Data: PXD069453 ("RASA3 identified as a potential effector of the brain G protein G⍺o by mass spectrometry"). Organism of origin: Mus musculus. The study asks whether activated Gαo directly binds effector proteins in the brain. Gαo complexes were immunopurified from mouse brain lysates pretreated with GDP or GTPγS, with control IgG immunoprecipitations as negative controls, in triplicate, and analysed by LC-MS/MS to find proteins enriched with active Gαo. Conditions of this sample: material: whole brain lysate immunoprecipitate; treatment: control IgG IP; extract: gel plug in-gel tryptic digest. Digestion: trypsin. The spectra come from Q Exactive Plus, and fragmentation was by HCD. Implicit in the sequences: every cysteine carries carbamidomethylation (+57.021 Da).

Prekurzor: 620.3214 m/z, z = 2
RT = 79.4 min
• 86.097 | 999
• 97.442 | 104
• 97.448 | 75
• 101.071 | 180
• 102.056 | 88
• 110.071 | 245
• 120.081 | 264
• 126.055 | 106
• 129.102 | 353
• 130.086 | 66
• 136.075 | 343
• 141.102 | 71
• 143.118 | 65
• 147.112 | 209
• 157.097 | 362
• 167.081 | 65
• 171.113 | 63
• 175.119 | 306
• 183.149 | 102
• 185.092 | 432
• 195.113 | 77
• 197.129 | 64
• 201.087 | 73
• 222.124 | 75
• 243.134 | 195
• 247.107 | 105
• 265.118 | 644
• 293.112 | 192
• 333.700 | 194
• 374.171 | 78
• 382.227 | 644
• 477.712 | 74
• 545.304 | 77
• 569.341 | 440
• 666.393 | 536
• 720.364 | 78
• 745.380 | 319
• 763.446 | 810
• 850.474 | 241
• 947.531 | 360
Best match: EYPSPPPSPLR (very high)
Precursor error: -1.0 ppm; Explained intensity: 69%; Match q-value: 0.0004; Protein: Protein TANC2 (Tanc2, A2A690); Position in protein: 1531-1541; Taxon: Mus musculus
Ion assignments:
175.119	y1
569.341	y5
666.393	y6
333.700	y6++
763.446	y7
382.227	y7++
850.474	y8
947.531	y9
293.112	b2
102.056	a1
265.118	a2
157.097	internal-PS-CO
167.081	internal-PS-H2O
185.092	internal-PS
195.113	internal-PP
86.097	Imm-L/I
136.075	Imm-Y